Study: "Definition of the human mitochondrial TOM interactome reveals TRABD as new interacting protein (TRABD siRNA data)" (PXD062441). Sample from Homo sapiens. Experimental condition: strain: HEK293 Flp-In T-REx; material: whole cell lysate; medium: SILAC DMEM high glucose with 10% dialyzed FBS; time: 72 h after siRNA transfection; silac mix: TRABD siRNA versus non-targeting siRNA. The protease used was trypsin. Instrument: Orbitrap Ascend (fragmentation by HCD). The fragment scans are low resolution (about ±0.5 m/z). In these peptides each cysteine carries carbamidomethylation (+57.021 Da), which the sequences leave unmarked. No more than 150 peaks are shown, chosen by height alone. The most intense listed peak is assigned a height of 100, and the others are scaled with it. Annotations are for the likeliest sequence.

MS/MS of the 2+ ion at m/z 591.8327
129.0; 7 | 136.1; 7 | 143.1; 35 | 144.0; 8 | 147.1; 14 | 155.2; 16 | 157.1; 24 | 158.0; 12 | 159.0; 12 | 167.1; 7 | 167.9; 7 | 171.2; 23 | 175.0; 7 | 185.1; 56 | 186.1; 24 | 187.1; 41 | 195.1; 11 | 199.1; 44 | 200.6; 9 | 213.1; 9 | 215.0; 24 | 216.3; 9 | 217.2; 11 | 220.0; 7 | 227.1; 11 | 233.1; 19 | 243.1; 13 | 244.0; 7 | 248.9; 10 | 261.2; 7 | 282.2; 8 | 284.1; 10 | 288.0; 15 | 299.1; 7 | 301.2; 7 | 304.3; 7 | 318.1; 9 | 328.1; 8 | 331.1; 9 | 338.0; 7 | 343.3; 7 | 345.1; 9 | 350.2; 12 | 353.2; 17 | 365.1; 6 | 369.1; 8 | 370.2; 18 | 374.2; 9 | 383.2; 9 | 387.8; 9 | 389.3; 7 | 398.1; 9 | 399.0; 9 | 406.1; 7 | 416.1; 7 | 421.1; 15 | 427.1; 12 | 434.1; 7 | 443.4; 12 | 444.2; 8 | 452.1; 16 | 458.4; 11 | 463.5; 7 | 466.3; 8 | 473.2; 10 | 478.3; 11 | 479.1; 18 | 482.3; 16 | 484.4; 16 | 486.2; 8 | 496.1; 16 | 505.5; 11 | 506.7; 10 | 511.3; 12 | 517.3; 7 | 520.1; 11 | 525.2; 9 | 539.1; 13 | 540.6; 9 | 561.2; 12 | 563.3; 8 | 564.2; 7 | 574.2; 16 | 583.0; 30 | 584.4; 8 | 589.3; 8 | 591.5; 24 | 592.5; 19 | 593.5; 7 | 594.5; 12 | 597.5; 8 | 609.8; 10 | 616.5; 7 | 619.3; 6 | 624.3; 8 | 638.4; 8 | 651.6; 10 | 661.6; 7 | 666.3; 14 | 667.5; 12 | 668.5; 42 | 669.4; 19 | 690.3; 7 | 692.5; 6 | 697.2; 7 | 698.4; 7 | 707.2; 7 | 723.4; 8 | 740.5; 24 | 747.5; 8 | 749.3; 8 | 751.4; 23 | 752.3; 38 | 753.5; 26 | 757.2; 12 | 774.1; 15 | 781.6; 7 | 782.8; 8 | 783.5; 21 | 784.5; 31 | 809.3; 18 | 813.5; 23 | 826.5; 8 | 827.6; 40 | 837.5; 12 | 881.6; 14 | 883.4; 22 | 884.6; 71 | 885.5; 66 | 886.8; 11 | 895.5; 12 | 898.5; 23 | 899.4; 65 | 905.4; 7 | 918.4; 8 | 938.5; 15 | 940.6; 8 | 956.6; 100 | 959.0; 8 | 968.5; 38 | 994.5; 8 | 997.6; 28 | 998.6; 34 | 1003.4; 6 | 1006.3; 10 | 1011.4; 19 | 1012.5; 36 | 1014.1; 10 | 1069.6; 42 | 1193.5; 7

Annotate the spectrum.
y1 +R[Label:13C(6)15N(4)] = 185.1; y5 = 669.4; y6 +A = 740.5; y7 +S = 827.6; y8 +E = 956.6; y9 +I = 1069.6; b2 +LI = 227.1; b4 +ES = 443.4; b9 = 998.6; y1-H2O = 167.1; y6-NH3 = 723.4; a2 = 199.1; prec-H2O 2+ = 583.0

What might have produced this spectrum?
  LIESAEELIR[Label:13C(6)15N(4)] (0.99)

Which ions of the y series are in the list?
y1, y5, y6, y7, y8 and y9.